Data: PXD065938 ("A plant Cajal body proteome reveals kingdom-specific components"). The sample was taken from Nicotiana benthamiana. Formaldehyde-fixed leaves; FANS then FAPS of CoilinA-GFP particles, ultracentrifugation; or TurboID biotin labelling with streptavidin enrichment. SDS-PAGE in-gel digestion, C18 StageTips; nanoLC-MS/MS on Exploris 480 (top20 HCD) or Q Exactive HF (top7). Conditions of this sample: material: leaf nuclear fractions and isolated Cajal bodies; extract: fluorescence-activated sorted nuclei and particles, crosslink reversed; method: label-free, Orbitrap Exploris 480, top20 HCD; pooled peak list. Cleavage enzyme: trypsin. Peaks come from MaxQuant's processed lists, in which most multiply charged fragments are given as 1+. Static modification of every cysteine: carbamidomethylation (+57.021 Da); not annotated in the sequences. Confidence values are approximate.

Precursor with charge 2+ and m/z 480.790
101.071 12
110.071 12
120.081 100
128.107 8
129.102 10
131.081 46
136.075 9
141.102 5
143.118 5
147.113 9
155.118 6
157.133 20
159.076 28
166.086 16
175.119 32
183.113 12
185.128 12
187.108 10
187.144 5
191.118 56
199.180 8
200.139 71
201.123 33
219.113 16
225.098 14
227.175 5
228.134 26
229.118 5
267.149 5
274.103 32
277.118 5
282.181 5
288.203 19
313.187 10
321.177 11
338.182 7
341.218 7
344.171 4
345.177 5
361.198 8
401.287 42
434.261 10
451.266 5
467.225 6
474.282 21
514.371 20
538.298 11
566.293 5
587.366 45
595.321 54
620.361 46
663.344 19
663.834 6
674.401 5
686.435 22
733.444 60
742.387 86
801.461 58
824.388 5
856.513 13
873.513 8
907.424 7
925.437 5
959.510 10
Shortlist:
1. NLISVLSSK | 95%
Formula: C42H77N11O14
Calculated mass: 959.5651 Da
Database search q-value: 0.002
Precursor neutral mass: 959.565 Da
Stretches of unproven order: N1-L2, S4-V5
Peak annotations: 147.11 [y1], 321.18 [y3], 434.26 [y4], 620.36 [y6], 733.44 [y7], 228.13 [b2], 341.22 [b3], 129.10 [y1-H2O], 200.14 [a2]